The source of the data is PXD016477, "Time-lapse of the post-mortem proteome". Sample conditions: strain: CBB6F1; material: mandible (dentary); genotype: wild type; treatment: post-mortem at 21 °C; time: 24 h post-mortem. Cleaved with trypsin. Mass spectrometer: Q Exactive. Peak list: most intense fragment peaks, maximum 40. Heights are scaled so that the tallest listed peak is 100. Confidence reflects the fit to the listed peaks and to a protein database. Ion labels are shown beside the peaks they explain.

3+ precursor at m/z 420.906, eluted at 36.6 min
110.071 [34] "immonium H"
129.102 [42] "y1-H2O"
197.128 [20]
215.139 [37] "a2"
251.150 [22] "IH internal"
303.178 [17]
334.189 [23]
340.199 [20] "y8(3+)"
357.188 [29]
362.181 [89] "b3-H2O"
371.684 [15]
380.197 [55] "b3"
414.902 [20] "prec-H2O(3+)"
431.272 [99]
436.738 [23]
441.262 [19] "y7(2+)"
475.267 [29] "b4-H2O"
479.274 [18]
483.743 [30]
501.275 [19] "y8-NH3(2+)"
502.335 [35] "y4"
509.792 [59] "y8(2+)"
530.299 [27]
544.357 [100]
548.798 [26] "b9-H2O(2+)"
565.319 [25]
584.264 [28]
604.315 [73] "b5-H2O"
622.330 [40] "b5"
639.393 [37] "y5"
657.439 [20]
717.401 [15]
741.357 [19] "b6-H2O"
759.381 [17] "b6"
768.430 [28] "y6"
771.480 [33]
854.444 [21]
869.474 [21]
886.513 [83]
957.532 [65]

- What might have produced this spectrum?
  EIHLEHNKLK
Reliability: very high, 99%
Further peaks fit a co-eluting peptide: KATADNLIKQR (3+), giving y2 303.18, y3 431.27, y4 544.36, y5 657.44, y6 771.48, y7 886.51